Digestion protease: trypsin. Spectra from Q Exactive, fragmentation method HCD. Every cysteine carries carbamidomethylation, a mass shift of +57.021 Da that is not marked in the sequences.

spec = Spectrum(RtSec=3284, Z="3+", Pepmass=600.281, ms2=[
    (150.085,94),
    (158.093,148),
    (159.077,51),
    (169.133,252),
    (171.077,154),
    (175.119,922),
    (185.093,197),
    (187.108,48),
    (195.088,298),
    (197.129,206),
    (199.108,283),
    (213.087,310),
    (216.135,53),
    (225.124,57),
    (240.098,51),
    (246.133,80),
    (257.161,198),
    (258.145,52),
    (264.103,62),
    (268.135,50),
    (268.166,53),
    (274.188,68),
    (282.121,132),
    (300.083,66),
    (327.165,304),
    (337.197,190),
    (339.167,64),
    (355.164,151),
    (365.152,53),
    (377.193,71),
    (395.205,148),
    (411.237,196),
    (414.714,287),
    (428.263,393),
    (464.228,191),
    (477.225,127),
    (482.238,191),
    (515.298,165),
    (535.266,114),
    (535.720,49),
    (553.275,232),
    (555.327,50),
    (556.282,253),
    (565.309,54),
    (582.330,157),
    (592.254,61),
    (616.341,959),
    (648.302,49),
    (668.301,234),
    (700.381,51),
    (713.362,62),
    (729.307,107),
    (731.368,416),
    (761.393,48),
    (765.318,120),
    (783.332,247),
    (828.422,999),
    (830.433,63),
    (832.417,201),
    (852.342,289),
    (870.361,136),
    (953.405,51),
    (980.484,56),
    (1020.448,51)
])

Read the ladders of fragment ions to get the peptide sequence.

Precursor m/z 600.281, charge 3+, neutral mass 1797.821 Da.

Reading from the C-terminal end, the y series starts at water plus a proton (19.018):
y1 175.119: +156.101 = R
y2 274.188: +99.069 = V
y4 428.263: +154.075 = a gap that may be G + P (this step gives no order)
y5 515.298: +87.035 = S
y6 616.341: +101.043 = T
y7 731.368: +115.027 = D
y8 828.422: +97.054 = P
How far from the last y ion to MH+? 970.41 = a stretch that the mass alone does not identify

b series from the N-terminal end, starting value H+ (1.007):
b2 195.088: +194.081 = a gap that may be G + H (this step gives no order)
b3 282.121: +87.033 = S
b4 395.205: +113.084 = L/I
b5 482.238: +87.033 = S
b6 553.275: +71.037 = A
b7 668.301: +115.026 = D
b8 783.332: +115.031 = D
b9 870.361: +87.029 = S

b 870.361 plus y 828.422 differs from the neutral mass plus two protons by 101.05 = T

These steps get as far as (194.081 Da)SLSADDSTPDTS(154.075 Da)VR, leaving the gaps open. Mass does not tell L from I, so L stands for either.

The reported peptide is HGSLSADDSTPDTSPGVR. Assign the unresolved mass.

The gap of 194.081 is HG, calculated 194.080.
The gap of 154.075 is PG, calculated 154.074.
The peptide's calculated mass is 1797.813 Da.

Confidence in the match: 99%
Fragment matches:
175.119	y1 +R
274.188	y2 +V
428.263	y4 +PG
515.298	y5 +S
616.341	y6 +T
731.368	y7 +D
828.422	y8 +P
414.714	y8 2+
195.088	b2 +HG
282.121	b3 +S
395.205	b4 +L
482.238	b5 +S
553.275	b6 +A
668.301	b7 +D
783.332	b8 +D
870.361	b9 +S
592.254	b12 2+ +TPD
158.093	y1-NH3
257.161	y2-NH3
411.237	y4-NH3
713.362	y7-H2O
377.193	b4-H2O
464.228	b5-H2O
535.266	b6-H2O
268.135	b6-H2O 2+
765.318	b8-H2O
852.342	b9-H2O
953.405	b10-H2O
159.077	internal SA
185.093	internal SP
199.108	internal TP
213.087	internal PD
258.145	internal GSL